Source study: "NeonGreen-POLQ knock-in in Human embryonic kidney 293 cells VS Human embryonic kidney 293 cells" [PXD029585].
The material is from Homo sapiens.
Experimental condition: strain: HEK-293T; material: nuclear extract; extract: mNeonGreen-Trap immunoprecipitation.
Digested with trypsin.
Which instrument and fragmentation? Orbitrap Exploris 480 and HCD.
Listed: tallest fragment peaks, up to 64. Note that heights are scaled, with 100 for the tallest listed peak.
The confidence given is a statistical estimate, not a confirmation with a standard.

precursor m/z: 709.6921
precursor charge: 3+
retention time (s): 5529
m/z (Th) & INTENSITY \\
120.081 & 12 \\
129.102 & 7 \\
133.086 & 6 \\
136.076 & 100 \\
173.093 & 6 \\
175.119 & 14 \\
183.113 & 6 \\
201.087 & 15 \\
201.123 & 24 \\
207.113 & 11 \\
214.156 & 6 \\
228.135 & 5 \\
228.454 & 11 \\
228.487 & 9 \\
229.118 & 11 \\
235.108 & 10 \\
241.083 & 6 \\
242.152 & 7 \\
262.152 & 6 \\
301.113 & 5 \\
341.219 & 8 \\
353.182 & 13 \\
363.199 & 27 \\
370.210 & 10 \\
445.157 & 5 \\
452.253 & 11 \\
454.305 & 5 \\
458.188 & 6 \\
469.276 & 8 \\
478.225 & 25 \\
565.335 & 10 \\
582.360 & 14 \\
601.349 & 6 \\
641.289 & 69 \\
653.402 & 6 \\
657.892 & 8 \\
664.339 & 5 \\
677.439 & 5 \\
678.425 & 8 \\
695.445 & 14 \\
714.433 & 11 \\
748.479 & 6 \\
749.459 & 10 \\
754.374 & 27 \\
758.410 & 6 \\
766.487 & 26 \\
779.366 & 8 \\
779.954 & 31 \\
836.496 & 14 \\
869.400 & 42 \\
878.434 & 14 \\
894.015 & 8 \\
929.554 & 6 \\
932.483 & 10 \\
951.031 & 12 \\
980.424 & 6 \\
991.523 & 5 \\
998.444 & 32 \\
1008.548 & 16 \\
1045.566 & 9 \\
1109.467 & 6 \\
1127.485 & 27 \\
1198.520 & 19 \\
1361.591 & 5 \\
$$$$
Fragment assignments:
- y1 +R, 175.119
- y2 +S, 262.152
- y3 +T, 363.199
- y4 +D, 478.225
- y5 +Y, 641.289
- y6 +I, 754.374
- y7 +D, 869.400
- y8 +E, 998.444
- y9 +E, 1127.485
- y10 +A, 1198.520
- y11 +Y, 1361.591
- b2 +QL, 242.152
- b3 +Q, 370.210
- b4 +V, 469.276
- b5 +L, 582.360
- b6 +L, 695.445
- b7 +A, 766.487
- b8 +Y, 929.554
- y8-H2O, 980.424
- y9-H2O, 1109.467
- b3-NH3, 353.182
- b4-NH3, 452.253
- b5-NH3, 565.335
- b6-H2O, 677.439
- b6-NH3, 678.425
- b7-H2O, 748.479
- b7-NH3, 749.459
- a2, 214.156
- internal AE-CO, 173.093
- internal AE, 201.087
- internal DI-CO, 201.123
- internal AY-CO, 207.113
- internal QV, 228.135
- internal DI, 229.118
- internal AY, 235.108
- internal LQV, 341.219
- internal AEED, 445.157
- internal LQVL, 454.305
- imm(Y), 136.076
Candidate sequences:
#1 QLQVLLAYAEEDIYDTSR (prob. 99%)
Formula: C94H147N23O33
Theoretical neutral mass: 2126.0532 Da
Precursor error: +0.6 ppm
Intensity explained: 74%
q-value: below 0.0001
Protein match: Small subunit processome component 20 homolog (UTP20, O75691)
Residues: 2203-2220
Measured neutral mass: 2126.054 Da